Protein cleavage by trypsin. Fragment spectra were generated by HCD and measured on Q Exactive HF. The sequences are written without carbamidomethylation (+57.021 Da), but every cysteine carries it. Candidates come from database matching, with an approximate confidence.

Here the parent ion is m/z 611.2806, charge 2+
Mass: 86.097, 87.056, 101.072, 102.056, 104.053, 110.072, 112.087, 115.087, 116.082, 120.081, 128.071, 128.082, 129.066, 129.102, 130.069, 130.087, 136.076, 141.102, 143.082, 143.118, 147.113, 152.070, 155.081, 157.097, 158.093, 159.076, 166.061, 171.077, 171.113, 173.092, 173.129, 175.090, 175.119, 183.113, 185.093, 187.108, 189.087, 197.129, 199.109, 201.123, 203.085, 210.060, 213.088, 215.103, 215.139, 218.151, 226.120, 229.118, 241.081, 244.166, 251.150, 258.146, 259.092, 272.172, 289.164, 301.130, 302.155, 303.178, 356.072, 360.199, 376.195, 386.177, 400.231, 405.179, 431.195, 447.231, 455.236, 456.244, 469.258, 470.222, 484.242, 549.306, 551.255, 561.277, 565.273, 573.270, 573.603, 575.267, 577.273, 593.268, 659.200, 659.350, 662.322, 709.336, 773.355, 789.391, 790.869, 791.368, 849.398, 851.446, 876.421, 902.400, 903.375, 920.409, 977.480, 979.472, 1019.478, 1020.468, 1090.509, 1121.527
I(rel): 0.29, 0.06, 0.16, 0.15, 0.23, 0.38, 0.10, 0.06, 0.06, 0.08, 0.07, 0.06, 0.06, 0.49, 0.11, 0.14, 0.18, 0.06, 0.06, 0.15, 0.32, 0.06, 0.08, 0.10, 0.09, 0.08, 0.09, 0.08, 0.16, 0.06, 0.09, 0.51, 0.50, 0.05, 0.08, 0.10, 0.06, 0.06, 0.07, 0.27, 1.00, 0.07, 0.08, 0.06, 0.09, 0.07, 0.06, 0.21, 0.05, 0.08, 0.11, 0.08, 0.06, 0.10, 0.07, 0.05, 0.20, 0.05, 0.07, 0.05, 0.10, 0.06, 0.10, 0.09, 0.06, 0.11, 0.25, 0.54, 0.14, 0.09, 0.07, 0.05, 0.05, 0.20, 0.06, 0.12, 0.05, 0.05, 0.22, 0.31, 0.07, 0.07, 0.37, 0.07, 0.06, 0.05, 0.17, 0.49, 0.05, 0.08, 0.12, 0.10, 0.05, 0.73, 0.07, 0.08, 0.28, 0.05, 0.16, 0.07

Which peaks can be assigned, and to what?
87.056 = Imm-N | 102.056 = Imm-E | 104.053 = Imm-M | 112.087 = Imm-R-NH3 | 158.093 = y1-NH3 | 175.090 = a2 | 175.119 = y1 | 203.085 = b2 | 289.164 = y2 | 302.155 = b3 | 376.195 = y3 | 431.195 = b4 | 447.231 = y4 | 561.277 = y5 | 662.322 = y6 | 773.355 = y7-H2O | 791.368 = y7 | 902.400 = y8-H2O | 903.375 = y8-NH3 | 920.409 = y8 | 1019.478 = y9 | 1090.509 = y10

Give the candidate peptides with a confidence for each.
MAVEETNASNR, 99%